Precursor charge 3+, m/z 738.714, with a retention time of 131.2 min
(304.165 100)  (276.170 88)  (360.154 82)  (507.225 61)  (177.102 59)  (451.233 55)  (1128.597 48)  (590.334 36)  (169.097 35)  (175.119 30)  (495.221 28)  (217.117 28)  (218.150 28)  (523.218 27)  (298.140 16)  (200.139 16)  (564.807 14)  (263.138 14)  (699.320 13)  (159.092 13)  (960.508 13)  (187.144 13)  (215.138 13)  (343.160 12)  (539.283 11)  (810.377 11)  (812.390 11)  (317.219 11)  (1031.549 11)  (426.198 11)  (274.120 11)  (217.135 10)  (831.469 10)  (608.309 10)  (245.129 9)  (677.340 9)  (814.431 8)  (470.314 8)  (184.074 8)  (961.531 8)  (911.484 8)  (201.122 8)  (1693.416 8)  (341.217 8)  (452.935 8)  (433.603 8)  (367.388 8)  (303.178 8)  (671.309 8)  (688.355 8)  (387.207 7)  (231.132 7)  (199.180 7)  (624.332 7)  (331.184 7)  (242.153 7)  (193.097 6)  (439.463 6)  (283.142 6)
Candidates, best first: {"[Carbamidomethyl]-FVFPFDYLPAEQLC[Carbamidomethyl]IVAK": "75%"}
Precursor neutral mass: 2213.120 Da
Annotated peaks: {"218.150": "y2", "317.219": "y3", "590.334": "y5", "831.469": "y7", "960.508": "y8", "1031.549": "y9", "1128.597": "y10", "564.807": "y10++", "304.165": "b2", "451.233": "b3", "810.377": "b6", "200.139": "y2-H2O", "201.122": "y2-NH3", "677.340": "b5-H2O", "177.102": "a1", "276.170": "a2", "169.097": "PA internal", "217.135": "FP-CO internal", "245.129": "FP internal", "274.120": "LC[Carbamidomethyl] internal", "298.140": "PAE internal", "360.154": "PFD internal", "387.207": "LC[Carbamidomethyl]I internal", "426.198": "PAEQ internal", "507.225": "FPFD internal", "523.218": "PFDY internal", "539.283": "PAEQL internal"}

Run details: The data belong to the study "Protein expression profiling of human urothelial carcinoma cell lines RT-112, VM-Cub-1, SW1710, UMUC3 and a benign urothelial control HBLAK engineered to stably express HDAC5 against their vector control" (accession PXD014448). Organism of origin: Homo sapiens. Experimental condition: strain: RT-112; material: cultured cells; genotype: HDAC5 overexpression (lentiviral); health: urothelial carcinoma; medium: DMEM GlutaMAX with 10% fetal calf serum. Protease for the digest: trypsin. Acquisition details: instrument Q Exactive, fragmentation HCD.